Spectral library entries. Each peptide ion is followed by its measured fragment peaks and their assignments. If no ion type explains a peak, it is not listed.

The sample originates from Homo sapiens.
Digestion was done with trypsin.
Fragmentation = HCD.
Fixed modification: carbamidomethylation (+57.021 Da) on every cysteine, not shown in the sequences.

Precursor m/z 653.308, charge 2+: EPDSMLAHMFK
110.073 199 immonium H
120.082 404 immonium F
129.103 418 y(1)-H2O
130.087 258 y(1)-NH3
147.114 525 y(1)
175.073 384 int. DS-CO
185.057 127 int. DS-H2O
203.068 329 int. DS
209.092 545 b(2)-H2O
213.088 196 int. PD
269.109 220 int. HM
294.184 418 y(2)
322.190 229 int. LAH
324.122 159 b(3)-H2O
340.148 231 int. AHM
411.154 928 b(4)-H2O
425.226 534 y(3)
453.232 179 int. MLAH
482.744 115 y(8)^2
540.264 201 y(9)^2
542.196 288 b(5)-H2O
562.285 592 y(4)
588.785 115 y(10)^2
633.322 914 y(5)
644.301 797 prec-H2O^2
655.281 213 b(6)-H2O
746.408 999 y(6)
863.382 283 b(8)-H2O
877.448 381 y(7)
964.484 239 y(8)
994.419 206 b(9)-H2O
1079.509 313 y(9)
Certainty: high, 99%

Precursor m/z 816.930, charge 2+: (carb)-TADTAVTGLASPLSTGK
129.102 207 y(1)-H2O
130.086 62 y(1)-NH3
145.061 63 b(1)
147.113 97 y(1)
155.082 43 int. TA-H2O
173.092 66 int. TA
183.149 76 int. PL-CO
198.087 250 b(2)-H2O
201.124 73 int. VT
204.134 172 y(2)
211.144 60 int. PL
217.081 77 int. DT
270.109 199 int. ADT-H2O
288.120 276 int. ADT
298.177 76 int. SPL
305.182 186 y(3)
331.125 170 b(3)
392.216 371 y(4)
414.163 786 b(4)-H2O
432.172 366 b(4)
485.200 999 b(5)-H2O
503.211 405 b(5)
602.275 79 b(6)
602.354 700 y(6)
671.372 50 y(7)-H2O
689.385 387 y(7)
709.381 43 y(15)^2
760.422 193 y(8)
873.505 46 y(9)
930.523 310 y(10)
1031.574 336 y(11)
1130.643 157 y(12)
Certainty: fairly high, 90%